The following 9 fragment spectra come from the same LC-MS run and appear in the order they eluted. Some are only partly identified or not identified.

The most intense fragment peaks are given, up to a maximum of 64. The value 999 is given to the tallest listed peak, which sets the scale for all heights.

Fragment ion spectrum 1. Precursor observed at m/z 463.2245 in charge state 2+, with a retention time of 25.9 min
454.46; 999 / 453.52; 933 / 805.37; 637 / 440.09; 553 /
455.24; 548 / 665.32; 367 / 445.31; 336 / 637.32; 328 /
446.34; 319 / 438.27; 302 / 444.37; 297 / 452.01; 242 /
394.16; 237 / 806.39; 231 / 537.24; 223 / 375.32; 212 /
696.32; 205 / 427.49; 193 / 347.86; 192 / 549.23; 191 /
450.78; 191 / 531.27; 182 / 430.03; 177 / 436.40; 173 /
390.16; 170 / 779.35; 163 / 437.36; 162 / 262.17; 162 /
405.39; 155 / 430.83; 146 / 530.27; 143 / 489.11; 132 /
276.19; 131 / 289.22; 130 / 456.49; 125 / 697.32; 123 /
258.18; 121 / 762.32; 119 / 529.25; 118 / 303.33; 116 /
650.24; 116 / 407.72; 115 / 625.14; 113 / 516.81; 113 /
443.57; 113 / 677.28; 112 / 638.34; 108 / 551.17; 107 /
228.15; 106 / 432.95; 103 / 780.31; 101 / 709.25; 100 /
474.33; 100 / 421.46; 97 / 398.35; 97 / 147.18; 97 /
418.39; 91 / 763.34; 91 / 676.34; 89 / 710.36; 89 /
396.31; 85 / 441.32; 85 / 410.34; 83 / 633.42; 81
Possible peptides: {"C(pam)NYVVEK": 0.70}
Peaks accounted for:
y1 147.18
y2 276.19
y3 375.32
y4 474.33
y5 637.32
b2 289.22
b3 452.01
b4 551.17
b5 650.24
b6 779.35
b6-NH3 762.32
precursor-H2O²⁺ 454.46
y5 iso1 638.34
b6 iso1 780.31

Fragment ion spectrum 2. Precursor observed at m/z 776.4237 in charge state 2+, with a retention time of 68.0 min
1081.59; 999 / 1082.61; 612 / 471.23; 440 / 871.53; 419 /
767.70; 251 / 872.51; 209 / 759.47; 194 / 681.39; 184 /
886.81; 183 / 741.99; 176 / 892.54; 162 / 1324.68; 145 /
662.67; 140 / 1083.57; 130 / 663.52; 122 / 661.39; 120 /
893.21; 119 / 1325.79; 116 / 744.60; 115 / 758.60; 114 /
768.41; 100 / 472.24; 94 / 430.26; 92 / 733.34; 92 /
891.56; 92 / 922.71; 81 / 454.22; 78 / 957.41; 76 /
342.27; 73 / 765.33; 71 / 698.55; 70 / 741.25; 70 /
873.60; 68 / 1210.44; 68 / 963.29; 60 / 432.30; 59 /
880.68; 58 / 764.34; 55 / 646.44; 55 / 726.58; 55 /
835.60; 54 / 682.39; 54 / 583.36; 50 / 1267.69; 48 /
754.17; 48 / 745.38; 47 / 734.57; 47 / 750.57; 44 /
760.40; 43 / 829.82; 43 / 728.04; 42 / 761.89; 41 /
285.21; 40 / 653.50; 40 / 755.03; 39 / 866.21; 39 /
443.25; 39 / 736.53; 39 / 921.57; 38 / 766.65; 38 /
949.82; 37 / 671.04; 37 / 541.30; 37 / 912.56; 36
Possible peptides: {"(cam)-VAGGEPLPITQGEVK": 0.70}
Peaks accounted for:
y4 432.30
y6 661.39
y8 871.53
y10 1081.59
y10²⁺ 541.30
y12 1267.69
y13 1324.68
y14²⁺ 698.55
b3 285.21
b4 342.27
b5 471.23
b7 681.39
b9 891.56
b5-NH3 454.22
a5 443.25
precursor-H2O²⁺ 767.70
precursor-NH3²⁺ 768.41
b5 iso1 472.24
b7 iso1 682.39
y8 iso1 872.51
y10 iso1 1082.61
y13 iso1 1325.79

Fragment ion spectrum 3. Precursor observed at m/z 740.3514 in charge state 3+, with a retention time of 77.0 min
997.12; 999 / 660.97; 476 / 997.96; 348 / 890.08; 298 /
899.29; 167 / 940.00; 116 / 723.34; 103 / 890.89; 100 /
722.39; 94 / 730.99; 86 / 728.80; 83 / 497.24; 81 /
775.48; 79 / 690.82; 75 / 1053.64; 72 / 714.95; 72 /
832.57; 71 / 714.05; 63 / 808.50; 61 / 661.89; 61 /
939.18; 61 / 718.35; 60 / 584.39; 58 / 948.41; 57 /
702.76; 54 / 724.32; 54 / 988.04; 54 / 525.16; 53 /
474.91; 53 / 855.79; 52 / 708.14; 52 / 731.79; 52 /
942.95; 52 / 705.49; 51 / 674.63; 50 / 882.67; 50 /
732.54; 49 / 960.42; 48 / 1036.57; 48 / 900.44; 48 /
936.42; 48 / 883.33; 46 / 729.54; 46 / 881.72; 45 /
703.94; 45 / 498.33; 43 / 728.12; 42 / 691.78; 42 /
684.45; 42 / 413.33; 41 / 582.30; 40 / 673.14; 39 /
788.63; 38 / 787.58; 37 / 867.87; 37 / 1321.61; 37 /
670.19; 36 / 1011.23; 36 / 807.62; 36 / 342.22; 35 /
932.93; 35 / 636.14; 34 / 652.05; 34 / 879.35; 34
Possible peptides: {"ILDVNDNDPKFPTNSN(deam)GETK": 0.80, "ILDVNDNDPKFPTN(deam)SNGETK": 0.10}
Peaks accounted for (first sequence):
y9 948.41
y12²⁺ 660.97
y13²⁺ 718.35
y14²⁺ 775.48
y16²⁺ 890.08
y18²⁺ 997.12
y19²⁺ 1053.64
b3 342.22
b8 899.29
b8 iso1 900.44

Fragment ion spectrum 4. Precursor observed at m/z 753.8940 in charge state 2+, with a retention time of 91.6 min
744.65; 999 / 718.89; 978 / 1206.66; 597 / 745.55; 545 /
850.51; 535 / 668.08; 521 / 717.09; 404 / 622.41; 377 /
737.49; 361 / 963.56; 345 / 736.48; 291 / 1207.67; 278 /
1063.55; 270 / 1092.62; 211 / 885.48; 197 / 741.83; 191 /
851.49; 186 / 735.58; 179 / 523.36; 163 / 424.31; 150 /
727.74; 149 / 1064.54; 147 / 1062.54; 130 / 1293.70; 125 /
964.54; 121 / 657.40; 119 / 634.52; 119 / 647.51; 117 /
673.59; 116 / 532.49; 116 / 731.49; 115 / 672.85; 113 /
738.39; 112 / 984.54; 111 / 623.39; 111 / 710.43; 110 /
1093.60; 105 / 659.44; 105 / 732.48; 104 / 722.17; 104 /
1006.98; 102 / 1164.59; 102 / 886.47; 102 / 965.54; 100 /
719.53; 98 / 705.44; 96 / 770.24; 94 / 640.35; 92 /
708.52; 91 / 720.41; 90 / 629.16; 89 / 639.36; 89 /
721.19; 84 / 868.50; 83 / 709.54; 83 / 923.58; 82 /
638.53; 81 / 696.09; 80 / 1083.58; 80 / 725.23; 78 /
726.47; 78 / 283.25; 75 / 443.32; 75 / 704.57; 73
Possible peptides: {"(cam)-DKNEILDVVNYK": 0.50, "D(cam)KNEILDVVNYK": 0.15, "DK(cam)NEILDVVNYK": 0.05}
Peaks accounted for (first sequence):
y3 424.31
y4 523.36
y5 622.41
y6 737.49
y7 850.51
y8 963.56
y9 1092.62
y10 1206.66
y11²⁺ 668.08
b5 657.40
b7 885.48
b7²⁺ 443.32
b8 984.54
b9 1083.58
b2-H2O 283.25
b5-H2O 639.36
b5-NH3 640.35
b7-NH3 868.50
precursor-H2O²⁺ 744.65
y5 iso1 623.39
y6 iso1 738.39
y7 iso1 851.49
b7 iso1 886.47
y8 iso1 964.54
y9 iso1 1093.60
y10 iso1 1207.67

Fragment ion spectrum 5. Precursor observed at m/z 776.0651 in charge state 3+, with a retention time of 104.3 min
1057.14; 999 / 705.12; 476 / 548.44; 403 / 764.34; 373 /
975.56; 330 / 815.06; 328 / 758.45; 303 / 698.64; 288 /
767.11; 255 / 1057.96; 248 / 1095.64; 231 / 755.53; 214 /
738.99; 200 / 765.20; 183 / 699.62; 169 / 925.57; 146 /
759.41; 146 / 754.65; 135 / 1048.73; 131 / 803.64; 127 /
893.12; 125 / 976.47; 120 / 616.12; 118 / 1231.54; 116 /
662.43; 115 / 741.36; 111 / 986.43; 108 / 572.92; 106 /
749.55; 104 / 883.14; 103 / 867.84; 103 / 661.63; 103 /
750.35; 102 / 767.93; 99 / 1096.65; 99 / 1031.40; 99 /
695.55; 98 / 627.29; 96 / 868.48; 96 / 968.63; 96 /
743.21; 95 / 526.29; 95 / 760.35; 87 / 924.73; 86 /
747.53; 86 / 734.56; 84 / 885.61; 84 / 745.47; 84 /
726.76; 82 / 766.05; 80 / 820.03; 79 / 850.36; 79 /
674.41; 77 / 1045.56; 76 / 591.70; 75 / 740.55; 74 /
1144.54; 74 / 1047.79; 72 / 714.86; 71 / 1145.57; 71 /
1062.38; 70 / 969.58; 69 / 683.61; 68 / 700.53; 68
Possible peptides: {"TGGDTLEDQNLSPSNVPVIVE(me)K": 0.35}
Peaks accounted for:
y6 698.64
y10 1095.64
y10²⁺ 548.44
y11²⁺ 591.70
y13²⁺ 705.12
b7 674.41
b10 1031.40
b11 1144.54
b11²⁺ 572.92
b12 1231.54
b16²⁺ 815.06
y6 iso1 699.62
y10 iso1 1096.65

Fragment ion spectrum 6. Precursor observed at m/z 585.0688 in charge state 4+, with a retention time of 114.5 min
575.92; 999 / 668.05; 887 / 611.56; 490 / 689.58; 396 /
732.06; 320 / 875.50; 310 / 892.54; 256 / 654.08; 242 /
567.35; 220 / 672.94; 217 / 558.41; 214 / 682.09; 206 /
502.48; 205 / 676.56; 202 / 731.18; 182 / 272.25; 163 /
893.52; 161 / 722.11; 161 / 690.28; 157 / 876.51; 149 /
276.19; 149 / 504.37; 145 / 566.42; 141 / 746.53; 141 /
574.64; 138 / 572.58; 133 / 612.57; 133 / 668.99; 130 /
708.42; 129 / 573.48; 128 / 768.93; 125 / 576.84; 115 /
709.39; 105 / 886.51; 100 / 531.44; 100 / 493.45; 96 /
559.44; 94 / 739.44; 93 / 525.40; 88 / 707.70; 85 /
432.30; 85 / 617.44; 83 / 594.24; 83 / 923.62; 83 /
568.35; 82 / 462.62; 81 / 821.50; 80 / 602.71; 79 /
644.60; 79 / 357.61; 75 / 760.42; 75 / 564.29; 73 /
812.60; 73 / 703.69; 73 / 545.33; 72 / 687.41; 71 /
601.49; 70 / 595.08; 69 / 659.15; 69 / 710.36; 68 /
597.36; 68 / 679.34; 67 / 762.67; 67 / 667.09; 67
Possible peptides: {"RN(deam)GNDRPLPEAIKEELPLFK": 0.85, "RNGN(deam)DRPLPEAIKEELPLFK": 0.10}
Theoretical neutral mass: 2336.2488 Da
Mass error: -1.2 ppm
Backbone bonds with an ion: 10 of 19
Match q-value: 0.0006
Peaks accounted for (first sequence):
y4 504.37
y5 617.44
y6 746.53
y7 875.50
y12²⁺ 707.70
y14²⁺ 812.60
y18³⁺ 689.58
b2 272.25
b10²⁺ 575.92
b11²⁺ 611.56
b12²⁺ 668.05
b13²⁺ 732.06
y8²⁺ or b9-H2O²⁺ 502.48
y7 iso1 876.51

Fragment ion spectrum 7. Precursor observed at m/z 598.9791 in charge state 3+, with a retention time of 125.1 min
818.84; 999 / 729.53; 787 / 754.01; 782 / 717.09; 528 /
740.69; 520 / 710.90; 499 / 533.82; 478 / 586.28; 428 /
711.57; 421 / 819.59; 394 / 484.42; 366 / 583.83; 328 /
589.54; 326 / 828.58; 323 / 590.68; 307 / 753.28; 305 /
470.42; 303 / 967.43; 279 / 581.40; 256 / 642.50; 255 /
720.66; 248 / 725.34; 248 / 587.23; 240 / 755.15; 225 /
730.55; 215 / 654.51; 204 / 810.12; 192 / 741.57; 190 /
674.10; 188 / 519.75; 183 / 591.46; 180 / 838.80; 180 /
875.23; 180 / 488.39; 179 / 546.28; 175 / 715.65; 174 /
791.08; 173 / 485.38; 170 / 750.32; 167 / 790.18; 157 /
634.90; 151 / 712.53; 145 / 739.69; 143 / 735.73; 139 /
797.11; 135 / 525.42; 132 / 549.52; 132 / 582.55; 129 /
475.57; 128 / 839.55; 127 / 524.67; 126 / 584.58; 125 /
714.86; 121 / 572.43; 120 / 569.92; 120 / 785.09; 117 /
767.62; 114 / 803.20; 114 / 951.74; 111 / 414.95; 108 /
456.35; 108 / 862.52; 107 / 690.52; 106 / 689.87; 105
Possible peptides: {"ASEEGH(cam)EGIVQLLLDK": 0.55, "ASEEGHE(cam)GIVQLLLDK": 0.15}
Peaks accounted for (first sequence):
y4 488.39
y6 729.53
y7 828.58
y12²⁺ 689.87
y14²⁺ 818.84
y15²⁺ 862.52
b9 967.43
b9²⁺ 484.42
b10²⁺ 533.82
b12²⁺ 654.51
b13²⁺ 710.90
b14²⁺ 767.62
y6 iso1 730.55

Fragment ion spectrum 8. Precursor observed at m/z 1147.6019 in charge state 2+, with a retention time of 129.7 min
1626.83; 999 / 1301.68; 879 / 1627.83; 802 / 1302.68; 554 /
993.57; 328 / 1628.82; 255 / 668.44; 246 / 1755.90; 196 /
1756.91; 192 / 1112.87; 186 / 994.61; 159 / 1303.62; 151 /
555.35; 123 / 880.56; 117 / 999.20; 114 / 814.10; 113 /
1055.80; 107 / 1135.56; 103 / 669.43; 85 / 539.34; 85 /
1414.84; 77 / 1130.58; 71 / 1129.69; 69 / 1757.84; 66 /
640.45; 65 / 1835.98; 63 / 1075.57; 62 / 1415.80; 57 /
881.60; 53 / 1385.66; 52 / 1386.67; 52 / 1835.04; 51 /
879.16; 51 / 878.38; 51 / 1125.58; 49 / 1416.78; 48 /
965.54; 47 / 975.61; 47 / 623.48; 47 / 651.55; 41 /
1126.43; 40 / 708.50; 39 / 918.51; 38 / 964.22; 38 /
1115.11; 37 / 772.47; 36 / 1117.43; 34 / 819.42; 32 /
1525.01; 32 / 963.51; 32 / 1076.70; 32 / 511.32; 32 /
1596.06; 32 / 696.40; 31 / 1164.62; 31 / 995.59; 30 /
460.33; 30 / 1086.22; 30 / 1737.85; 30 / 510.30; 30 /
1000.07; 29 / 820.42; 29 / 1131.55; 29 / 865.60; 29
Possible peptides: {"AILAGIEPDIPEC(cam)E(me)AQIAELK": 0.80, "AILAGIEPDIPE(me)C(cam)EAQIAELK": 0.05}
Peaks accounted for (first sequence):
y4 460.33
y7 772.47
y9 1075.57
y11 1301.68
y12 1414.84
y14 1626.83
y14²⁺ 814.10
y15 1755.90
y15²⁺ 878.38
y17²⁺ 963.51
y18²⁺ 999.20
y19²⁺ 1055.80
b6 539.34
b7 668.44
b9 880.56
b10 993.57
b17 1835.04
y5-H2O 555.35
y15-H2O 1737.85
b10-H2O 975.61
a6 511.32
a7 640.45
b7 iso1 669.43
b9 iso1 881.60
b10 iso1 994.61
y9 iso1 1076.70
y11 iso1 1302.68
y12 iso1 1415.80
y14 iso1 1627.83
y15 iso1 1756.91
b17 iso1 1835.98

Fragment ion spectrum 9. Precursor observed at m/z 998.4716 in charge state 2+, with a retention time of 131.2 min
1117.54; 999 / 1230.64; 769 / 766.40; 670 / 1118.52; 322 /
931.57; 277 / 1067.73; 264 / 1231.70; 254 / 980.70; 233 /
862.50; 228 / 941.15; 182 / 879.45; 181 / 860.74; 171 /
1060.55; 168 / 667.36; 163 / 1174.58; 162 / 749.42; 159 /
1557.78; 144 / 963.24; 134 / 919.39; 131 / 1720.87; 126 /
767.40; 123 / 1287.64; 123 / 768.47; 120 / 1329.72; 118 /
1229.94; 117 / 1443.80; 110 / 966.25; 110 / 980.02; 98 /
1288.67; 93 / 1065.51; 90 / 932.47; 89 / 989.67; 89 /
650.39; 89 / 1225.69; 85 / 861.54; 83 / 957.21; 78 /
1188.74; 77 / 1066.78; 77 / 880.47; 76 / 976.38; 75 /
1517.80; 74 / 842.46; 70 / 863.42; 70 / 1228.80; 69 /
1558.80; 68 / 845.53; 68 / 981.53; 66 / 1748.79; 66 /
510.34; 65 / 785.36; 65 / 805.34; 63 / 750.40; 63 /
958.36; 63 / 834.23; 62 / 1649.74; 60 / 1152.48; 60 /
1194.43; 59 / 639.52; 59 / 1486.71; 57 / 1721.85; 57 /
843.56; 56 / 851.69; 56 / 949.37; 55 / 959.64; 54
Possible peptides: {"(cam)-AFYNNVLGEYEEYVTK": 0.50}
Peaks accounted for:
y4 510.34
y5 639.52
y6 768.47
y7 931.57
y8 1060.55
y9 1117.54
y10 1230.64
y11 1329.72
y12 1443.80
y13 1557.78
y14 1720.87
b5 667.36
b6 766.40
b7 879.45
b9 1065.51
b10 1228.80
b12 1486.71
b13 1649.74
b14 1748.79
b5-NH3 650.39
b6-NH3 749.42
b7-NH3 862.50
b8-NH3 919.39
precursor-H2O²⁺ 989.67
b6 iso1 767.40
b7-NH3 iso1 863.42
b7 iso1 880.47
y7 iso1 932.47
y9 iso1 1118.52
y10 iso1 1231.70
y13 iso1 1558.80
y14 iso1 1721.85

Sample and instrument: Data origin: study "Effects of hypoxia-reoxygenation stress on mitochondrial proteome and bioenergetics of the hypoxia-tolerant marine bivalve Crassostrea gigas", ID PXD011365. The material is from Magallana gigas. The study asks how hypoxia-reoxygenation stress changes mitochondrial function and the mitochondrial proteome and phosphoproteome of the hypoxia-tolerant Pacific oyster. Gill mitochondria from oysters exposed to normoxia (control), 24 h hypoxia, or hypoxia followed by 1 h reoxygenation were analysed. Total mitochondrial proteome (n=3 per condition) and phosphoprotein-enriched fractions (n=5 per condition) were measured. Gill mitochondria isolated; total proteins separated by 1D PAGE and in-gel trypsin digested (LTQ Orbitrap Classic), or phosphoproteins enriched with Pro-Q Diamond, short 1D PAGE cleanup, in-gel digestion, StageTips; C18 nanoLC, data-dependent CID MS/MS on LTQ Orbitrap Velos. Enzyme: trypsin. MS/MS fragmentation: CID. Fragment m/z values are accurate only to about 0.5.